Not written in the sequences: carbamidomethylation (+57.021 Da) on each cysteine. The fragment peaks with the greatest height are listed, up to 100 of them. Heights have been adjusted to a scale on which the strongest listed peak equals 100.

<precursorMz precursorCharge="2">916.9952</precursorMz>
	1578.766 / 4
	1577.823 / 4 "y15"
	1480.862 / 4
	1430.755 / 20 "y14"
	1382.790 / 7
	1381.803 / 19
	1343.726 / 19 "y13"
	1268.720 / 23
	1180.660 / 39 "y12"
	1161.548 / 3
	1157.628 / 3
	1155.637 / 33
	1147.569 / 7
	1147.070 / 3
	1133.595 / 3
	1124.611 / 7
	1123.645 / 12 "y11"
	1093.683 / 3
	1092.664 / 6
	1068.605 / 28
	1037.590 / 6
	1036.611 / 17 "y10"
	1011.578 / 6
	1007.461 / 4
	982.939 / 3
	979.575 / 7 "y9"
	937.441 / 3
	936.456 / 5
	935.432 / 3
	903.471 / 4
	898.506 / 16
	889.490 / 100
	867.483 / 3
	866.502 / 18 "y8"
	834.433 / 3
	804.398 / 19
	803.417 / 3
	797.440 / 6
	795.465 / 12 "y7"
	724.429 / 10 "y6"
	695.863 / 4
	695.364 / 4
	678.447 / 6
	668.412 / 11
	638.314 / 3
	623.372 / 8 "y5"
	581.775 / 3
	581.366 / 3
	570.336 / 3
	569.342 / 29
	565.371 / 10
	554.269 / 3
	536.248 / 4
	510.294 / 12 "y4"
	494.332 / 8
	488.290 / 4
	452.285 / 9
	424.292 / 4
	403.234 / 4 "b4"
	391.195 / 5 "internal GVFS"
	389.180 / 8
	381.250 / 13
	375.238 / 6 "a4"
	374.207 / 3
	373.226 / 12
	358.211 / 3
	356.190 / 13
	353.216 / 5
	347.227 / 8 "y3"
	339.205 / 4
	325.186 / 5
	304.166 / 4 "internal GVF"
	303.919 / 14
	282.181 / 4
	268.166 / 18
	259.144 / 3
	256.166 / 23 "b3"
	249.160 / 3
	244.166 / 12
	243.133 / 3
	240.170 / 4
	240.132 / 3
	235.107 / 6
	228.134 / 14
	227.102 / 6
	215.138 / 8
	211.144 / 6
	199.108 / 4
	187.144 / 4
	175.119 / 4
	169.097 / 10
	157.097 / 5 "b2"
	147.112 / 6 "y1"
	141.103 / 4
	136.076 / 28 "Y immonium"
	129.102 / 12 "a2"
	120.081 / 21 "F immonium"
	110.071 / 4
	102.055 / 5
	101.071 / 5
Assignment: VGVFSYGSGLAATLYSLK (99%)
Mods: none | Elemental formula: C86H133N19O25 | Error: +2.1 ppm | Share of listed intensity explained: 31% | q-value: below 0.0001 | Taxon: Mus musculus | Observed mass: 1831.976 Da | Order taken from the database: V1-G2, S16-L17
Likely also present: LAPAVLLSGLTEVPVPTR (2+, m/z 917.05): y1 175.119, b3 282.181, b4 353.216, b5 452.285, b6 565.371, y5 569.342, y6 668.412, y8 898.506, y10 1068.605, y11 1155.637, y12 1268.720, y13 1381.803

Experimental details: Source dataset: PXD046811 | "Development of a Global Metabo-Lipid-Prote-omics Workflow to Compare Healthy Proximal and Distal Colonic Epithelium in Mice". Taxonomy: Mus musculus. Digest: trypsin. Acquisition: HCD on Q Exactive HF-X.